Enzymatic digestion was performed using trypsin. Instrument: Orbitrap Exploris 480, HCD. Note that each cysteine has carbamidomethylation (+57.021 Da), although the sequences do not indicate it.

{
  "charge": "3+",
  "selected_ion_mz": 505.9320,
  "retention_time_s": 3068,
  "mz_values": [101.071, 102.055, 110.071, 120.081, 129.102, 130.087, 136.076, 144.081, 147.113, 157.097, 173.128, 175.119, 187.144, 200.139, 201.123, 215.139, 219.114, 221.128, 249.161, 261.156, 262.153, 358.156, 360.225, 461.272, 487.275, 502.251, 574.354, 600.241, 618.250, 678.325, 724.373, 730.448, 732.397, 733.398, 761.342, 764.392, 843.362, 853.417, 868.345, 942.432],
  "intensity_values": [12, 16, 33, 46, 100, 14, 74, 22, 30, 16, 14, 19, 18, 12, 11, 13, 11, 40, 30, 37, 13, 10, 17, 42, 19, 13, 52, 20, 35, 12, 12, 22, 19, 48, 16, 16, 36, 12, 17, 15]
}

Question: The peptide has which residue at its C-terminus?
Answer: Lysine (K)

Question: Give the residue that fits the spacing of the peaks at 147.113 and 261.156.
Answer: Delta = 114.043; match: asparagine (N) (residue mass 114.043).

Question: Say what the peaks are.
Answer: 102.055 -> a1, 110.071 -> immonium H, 129.102 -> y1-18, 130.087 -> y1-17, 136.076 -> immonium Y, 147.113 -> y1, 157.097 -> int GV, 173.128 -> int TV-28, 187.144 -> int LT-28, 201.123 -> int TV, 215.139 -> int LT, 261.156 -> y2, 358.156 -> b6(2+), 360.225 -> y3, 461.272 -> y4, 574.354 -> y5, 600.241 -> b5-18, 618.250 -> b5, 730.448 -> y7, 843.362 -> b8, 942.432 -> b9

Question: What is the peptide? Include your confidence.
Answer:
  ESHYTPAGVLTVNK (confident)

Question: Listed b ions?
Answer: b5, b6, b8 and b9.

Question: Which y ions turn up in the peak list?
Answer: y1, y2, y3, y4, y5 and y7.

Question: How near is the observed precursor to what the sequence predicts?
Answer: m/z (calc) = 505.9316; error = +0.8 ppm.

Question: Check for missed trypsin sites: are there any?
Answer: Zero.